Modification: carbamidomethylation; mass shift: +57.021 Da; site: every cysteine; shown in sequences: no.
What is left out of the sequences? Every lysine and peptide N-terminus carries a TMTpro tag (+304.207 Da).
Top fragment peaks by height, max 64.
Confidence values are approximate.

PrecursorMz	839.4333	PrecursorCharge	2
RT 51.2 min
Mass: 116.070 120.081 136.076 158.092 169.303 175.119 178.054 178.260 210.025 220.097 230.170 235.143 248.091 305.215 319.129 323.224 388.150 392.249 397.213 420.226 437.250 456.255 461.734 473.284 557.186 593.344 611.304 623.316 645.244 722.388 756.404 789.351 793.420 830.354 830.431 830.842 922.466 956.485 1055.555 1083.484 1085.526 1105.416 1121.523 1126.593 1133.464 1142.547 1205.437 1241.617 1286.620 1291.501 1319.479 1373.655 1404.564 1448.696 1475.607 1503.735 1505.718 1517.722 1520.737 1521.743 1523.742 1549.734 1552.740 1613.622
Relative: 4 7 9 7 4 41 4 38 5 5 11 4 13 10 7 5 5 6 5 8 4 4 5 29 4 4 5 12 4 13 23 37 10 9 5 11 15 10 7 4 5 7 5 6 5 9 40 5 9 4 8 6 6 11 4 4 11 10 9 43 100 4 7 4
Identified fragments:
m/z 175.119: y1
m/z 756.404: y6
m/z 922.466: b6
m/z 722.388: b4
m/z 623.316: b3
m/z 956.485: y8
m/z 793.420: b5
m/z 305.215: tag ion
m/z 136.076: imm. Y
m/z 1286.620: y11
m/z 1142.547: b8
m/z 420.226: y3-NH3
m/z 158.092: y1-NH3
m/z 1055.555: y9
m/z 392.249: b1
m/z 1126.593: y10
m/z 1241.617: b9
m/z 830.431: parent-H2O²⁺
m/z 1085.526: b7
m/z 593.344: y5
m/z 437.250: y3
Matches:
1. SCAVAEYGVYVR [very strong]
Modified residues: only the fixed ones
Chemical formula: C68[13C]7H117N17[15N]2O22S
Calculated mass: 1676.8517 Da
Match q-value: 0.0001
Source protein: Haptoglobin (Hp, Q61646)
Location: 321-332
Organism: Mus musculus
Observed mass: 1676.852 Da
Order not fixed by the main ion series: Y10-V11

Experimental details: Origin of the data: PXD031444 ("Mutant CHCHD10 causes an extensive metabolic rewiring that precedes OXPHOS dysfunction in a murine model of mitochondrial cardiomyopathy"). The origin of the sample is Mus musculus. The sample: material: heart. For digestion, trypsin was used. Fragmentation by HCD; spectra measured on Orbitrap Fusion Lumos.